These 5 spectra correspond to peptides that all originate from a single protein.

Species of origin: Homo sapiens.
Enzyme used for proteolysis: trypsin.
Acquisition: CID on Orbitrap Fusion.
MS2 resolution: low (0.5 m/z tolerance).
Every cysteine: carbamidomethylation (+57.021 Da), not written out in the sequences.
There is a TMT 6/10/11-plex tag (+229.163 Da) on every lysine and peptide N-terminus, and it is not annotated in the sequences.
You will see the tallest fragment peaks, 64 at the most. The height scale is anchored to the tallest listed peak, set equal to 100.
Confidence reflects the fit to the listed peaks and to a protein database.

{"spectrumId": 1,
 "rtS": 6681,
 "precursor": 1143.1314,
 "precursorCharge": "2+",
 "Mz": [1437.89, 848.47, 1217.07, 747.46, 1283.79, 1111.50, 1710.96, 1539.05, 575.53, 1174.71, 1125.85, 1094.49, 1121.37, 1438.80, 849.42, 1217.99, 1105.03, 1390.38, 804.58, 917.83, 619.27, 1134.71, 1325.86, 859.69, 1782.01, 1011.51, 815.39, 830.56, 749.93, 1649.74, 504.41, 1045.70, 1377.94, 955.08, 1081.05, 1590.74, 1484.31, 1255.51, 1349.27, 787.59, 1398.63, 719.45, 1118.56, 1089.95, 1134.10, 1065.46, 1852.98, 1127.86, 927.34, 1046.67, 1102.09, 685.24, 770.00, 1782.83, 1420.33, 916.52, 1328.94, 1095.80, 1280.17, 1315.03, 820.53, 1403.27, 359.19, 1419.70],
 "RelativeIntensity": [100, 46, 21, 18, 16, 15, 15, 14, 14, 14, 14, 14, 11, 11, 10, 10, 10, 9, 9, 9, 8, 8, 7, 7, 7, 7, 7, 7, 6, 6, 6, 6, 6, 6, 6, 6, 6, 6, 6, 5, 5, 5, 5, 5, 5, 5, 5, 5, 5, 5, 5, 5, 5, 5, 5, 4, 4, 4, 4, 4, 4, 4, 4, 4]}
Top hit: ELFQTPGHTEELVAAGK, very high
Fragment ions: 359.19 (b1) | 504.41 (y3) | 575.53 (y4) | 619.27 (b3) | 747.46 (b4) | 749.93 (b11 2+) | 770.00 (y13 2+) | 787.59 (y6) | 820.53 (a5) | 830.56 (b5-H2O) | 848.47 (b5) | 849.42 (b5 isotope) | 916.52 (y7) | 1045.70 (y8) | 1046.67 (y8 isotope) | 1134.10 (precursor-H2O 2+) | 1283.79 (y10) | 1437.89 (y12) | 1438.80 (y12 isotope) | 1539.05 (y13) | 1710.96 (b13) | 1782.01 (b14) | 1782.83 (b14 isotope) | 1852.98 (b15)

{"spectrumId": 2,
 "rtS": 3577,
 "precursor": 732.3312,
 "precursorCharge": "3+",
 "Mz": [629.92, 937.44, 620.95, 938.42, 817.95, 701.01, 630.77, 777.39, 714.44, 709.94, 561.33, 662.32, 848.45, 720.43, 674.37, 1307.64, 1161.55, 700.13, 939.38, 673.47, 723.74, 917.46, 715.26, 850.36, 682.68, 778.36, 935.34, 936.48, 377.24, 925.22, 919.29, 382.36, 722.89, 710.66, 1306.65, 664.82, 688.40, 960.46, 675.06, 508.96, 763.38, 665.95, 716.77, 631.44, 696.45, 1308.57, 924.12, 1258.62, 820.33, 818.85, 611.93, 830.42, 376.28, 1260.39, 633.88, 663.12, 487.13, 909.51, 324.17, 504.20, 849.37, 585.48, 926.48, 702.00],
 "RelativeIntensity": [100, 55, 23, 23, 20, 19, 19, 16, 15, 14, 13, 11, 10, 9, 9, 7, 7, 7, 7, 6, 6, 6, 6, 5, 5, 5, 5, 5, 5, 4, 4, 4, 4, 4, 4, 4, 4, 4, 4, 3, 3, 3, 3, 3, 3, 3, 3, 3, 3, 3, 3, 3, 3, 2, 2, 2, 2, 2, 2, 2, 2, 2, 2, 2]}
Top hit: M(ox)PCESSPPESADTPTSTR, very high
Fragment ions: 377.24 (b1) | 561.33 (y5) | 620.95 (y12-H2O 2+) | 629.92 (y12 2+) | 662.32 (y6) | 663.12 (y6 isotope) | 673.47 (y13 2+) | 674.37 (b10 2+) | 701.01 (b11-H2O 2+) | 709.94 (b11 2+) | 716.77 (y14 2+) | 763.38 (b4) | 777.39 (y7) | 778.36 (y7 isotope) | 817.95 (b13 2+) | 830.42 (y8-H2O) | 848.45 (y8) | 849.37 (y8 isotope) | 850.36 (b5) | 937.44 (b6) | 938.42 (b6 isotope) | 960.46 (b16 2+) | 1161.55 (y11) | 1258.62 (y12)

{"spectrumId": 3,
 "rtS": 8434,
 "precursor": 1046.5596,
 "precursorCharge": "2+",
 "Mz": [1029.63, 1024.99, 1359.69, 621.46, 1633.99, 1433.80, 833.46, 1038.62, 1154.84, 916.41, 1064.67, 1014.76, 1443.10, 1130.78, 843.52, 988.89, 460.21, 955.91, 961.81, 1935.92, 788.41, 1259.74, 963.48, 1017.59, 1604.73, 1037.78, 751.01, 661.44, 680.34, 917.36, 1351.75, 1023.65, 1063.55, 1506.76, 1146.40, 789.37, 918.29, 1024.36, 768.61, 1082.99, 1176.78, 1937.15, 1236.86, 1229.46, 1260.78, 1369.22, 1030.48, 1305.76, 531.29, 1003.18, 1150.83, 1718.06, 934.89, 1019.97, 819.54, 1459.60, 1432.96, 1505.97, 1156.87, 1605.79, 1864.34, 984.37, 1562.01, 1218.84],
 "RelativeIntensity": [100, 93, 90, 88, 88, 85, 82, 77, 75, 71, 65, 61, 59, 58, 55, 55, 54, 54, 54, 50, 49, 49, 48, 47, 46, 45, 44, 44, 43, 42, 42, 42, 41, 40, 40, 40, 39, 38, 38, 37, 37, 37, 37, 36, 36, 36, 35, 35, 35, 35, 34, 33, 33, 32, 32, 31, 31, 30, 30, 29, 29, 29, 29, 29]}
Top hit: TEAEQQITEVFVLAER, very high
Fragment ions: 460.21 (b2) | 531.29 (b3) | 788.41 (b5) | 833.46 (y7) | 916.41 (b6) | 917.36 (b6 isotope) | 1029.63 (b7) | 1030.48 (b7 isotope) | 1037.78 (precursor-H2O 2+) | 1063.55 (y9) | 1130.78 (b8) | 1176.78 (y10) | 1259.74 (b9) | 1260.78 (b9 isotope) | 1432.96 (y12) | 1505.97 (b11) | 1562.01 (y13) | 1604.73 (b12) | 1605.79 (b12 isotope) | 1718.06 (b13)

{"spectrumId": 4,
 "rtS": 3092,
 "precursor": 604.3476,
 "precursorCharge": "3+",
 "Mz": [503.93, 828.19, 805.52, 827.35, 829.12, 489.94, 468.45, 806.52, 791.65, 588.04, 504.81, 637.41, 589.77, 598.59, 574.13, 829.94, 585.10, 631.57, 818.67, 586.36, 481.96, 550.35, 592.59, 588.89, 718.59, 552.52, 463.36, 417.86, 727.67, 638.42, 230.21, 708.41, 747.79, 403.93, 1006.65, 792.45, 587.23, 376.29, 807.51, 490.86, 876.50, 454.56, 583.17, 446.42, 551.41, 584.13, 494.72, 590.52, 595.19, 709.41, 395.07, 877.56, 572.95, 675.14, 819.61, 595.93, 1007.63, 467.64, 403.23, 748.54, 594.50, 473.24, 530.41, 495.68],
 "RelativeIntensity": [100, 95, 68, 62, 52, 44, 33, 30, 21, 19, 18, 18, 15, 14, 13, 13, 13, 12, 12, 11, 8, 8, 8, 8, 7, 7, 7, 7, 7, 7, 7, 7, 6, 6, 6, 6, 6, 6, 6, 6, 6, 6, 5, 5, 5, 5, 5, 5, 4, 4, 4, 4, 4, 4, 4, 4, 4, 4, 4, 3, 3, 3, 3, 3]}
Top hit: SCKTAPASSSK, very high
Fragment ions: 376.29 (y1) | 403.23 (y6 2+) | 463.36 (y2) | 468.45 (b4 2+) | 503.93 (b5 2+) | 550.35 (y3) | 552.52 (b6 2+) | 588.04 (b7 2+) | 598.59 (precursor-H2O 3+) | 631.57 (b8 2+) | 637.41 (y4) | 638.42 (y4 isotope) | 675.14 (b9 2+) | 708.41 (y5) | 718.59 (b10 2+) | 805.52 (y6) | 876.50 (y7) | 877.56 (y7 isotope) | 1006.65 (b5) | 1007.63 (b5 isotope)

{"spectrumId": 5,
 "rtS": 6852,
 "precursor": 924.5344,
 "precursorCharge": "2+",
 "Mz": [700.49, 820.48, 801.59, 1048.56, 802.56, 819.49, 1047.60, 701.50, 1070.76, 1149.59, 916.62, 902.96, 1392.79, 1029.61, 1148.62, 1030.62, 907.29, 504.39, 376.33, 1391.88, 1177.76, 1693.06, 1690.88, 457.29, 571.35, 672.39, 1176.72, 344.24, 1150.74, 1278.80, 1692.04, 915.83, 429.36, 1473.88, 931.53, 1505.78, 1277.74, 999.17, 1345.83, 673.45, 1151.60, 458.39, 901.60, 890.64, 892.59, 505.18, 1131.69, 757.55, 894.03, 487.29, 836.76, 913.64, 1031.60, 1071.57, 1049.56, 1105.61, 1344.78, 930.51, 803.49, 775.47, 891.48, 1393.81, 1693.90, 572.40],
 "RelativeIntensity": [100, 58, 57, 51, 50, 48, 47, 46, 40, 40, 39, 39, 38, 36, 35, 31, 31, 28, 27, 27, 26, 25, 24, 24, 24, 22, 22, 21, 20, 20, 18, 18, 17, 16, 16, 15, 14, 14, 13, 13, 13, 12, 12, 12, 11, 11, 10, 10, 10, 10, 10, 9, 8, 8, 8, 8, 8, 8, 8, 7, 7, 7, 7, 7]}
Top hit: NINTFVETPVQK, very high
Fragment ions: 344.24 (b1) | 376.33 (y1) | 429.36 (a2) | 457.29 (b2) | 487.29 (y2-NH3) | 504.39 (y2) | 571.35 (b3) | 572.40 (b3 isotope) | 672.39 (b4) | 673.45 (b4 isotope) | 700.49 (y4) | 701.50 (y4 isotope) | 801.59 (y5) | 819.49 (b5) | 901.60 (b6-NH3) | 913.64 (y6-NH3) | 915.83 (precursor-H2O 2+) | 930.51 (y6) | 1029.61 (y7) | 1047.60 (b7) | 1131.69 (b8-NH3) | 1148.62 (b8) | 1176.72 (y8) | 1277.74 (y9) | 1344.78 (b10) | 1391.88 (y10)

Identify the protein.
Proliferation marker protein Ki-67 (MKI67, P46013).